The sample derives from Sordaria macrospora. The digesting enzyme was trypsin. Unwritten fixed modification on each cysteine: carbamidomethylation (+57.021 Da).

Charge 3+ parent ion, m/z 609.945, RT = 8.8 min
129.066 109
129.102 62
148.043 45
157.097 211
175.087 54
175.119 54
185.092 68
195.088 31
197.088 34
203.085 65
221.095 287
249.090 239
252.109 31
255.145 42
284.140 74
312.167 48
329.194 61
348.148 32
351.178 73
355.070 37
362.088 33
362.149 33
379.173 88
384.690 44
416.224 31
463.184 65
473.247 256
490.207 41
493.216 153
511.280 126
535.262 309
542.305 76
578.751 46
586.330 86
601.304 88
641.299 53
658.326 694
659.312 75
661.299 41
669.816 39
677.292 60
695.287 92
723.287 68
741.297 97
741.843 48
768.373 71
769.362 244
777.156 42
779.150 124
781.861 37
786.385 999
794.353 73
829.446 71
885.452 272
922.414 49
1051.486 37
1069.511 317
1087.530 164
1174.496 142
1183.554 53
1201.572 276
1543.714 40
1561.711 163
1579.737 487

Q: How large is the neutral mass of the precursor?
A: 1826.813 Da, i.e. (m/z − 1.00728) × 3.

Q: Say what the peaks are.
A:
- y1, 175.119
- y3, 329.194
- y4, 416.224
- y5, 473.247
- y6, 601.304
- y7, 658.326
- y8, 786.385
- y9, 885.452
- y10, 1087.530
- y11, 1201.572
- y12++, 669.816
- y14++, 741.843
- y15, 1579.737
- b2, 249.090
- b7, 741.297
- y2-NH3, 255.145
- y3-NH3, 312.167
- y7-NH3, 641.299
- y8-H2O, 768.373
- y8-NH3, 769.362
- y8-H2O++, 384.690
- y10-H2O, 1069.511
- y10-H2O++, 535.262
- y11-H2O, 1183.554
- y12-NH3++, 661.299
- y15-H2O, 1561.711
- y15-NH3++, 781.861
- b2-CH4SO, 185.092
- b7-H2O, 723.287
- b7-H2O++, 362.149
- b8-H2O++, 463.184
- a2, 221.095
- int(GH), 195.088
- int(HN), 252.109
- int(PSGH), 379.173
- int(PSGHN), 493.216
- int(PSGHNW(+15.99)), 695.287

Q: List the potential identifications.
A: M(+15.99)TPSGHNW(+15.99)VQGQGSGPR
Posterior probability: 90%
Other possibilities: none close

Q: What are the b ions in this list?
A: b2 and b7.

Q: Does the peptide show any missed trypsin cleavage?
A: Zero.

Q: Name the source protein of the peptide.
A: Elongation factor 3 (SMACR_03040, A0A8S8ZNZ7), residues 983 to 999.

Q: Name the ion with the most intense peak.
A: For m/z 786.385, the assignment is y8: the last 8 residues (QGQGSGPR), charge 1+.